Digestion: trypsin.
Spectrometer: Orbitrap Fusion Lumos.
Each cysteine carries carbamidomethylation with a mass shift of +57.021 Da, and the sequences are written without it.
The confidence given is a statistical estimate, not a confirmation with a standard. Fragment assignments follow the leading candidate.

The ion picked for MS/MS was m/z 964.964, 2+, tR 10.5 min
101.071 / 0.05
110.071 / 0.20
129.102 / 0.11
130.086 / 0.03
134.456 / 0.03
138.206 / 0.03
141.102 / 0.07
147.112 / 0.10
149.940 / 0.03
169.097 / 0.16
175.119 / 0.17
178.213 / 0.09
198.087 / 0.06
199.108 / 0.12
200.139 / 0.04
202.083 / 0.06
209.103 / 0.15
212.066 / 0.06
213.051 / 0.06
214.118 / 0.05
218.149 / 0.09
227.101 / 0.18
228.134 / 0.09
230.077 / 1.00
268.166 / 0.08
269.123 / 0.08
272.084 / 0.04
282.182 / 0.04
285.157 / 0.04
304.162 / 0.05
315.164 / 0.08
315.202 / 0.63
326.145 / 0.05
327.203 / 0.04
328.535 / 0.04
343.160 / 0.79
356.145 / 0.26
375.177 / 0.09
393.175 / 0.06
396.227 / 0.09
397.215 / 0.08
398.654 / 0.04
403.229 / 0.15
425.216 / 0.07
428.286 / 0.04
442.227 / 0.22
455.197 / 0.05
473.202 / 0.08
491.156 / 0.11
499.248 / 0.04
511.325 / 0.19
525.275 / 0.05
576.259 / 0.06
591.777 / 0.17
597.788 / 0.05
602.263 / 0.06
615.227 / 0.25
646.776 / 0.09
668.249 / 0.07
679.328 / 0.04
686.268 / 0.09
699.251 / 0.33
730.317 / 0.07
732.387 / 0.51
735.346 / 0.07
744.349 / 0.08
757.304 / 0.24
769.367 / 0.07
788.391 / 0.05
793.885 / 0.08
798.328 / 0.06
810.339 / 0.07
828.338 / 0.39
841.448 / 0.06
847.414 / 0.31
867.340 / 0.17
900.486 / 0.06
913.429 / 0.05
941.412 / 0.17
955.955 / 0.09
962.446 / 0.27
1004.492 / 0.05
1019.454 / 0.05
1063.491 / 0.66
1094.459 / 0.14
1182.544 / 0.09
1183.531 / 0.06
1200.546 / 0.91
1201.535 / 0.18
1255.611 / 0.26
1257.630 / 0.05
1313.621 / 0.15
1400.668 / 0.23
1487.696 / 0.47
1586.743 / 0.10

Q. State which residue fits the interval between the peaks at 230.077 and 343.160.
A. The peaks are 113.083 apart, matching leucine or isoleucine (L/I) with residue mass 113.084.

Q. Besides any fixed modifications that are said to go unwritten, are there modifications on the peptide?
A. No, nothing to report.

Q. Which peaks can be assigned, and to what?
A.
mz,ion
230.077,b2
1200.546,y10
343.160,b3
1063.491,y9
732.387,y6
1487.696,y13
847.414,y7
962.446,y8
1400.668,y12
442.227,b4
110.071,imm H
175.119,y1
591.777,y10-H2O^2
403.229,y3
1313.621,y11
955.955,prec-H2O^2
228.134,NL internal
1182.544,y10-H2O
315.164,a3
793.885,y14^2
744.349,y13^2
735.346,y13-H2O^2
425.216,SSIH internal
213.051,b2-NH3
202.083,a2
212.066,b2-H2O
1183.531,y10-NH3
304.162,y2
200.139,NL-CO internal
327.203,NLV internal

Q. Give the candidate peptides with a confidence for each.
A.
- DNLVSSIHTDDSLEVER: very strong, 99%

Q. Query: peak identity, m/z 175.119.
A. Ion y1 is the peak at m/z 175.119: the last residue (R), charge 1+.

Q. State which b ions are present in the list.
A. b2, b3 and b4.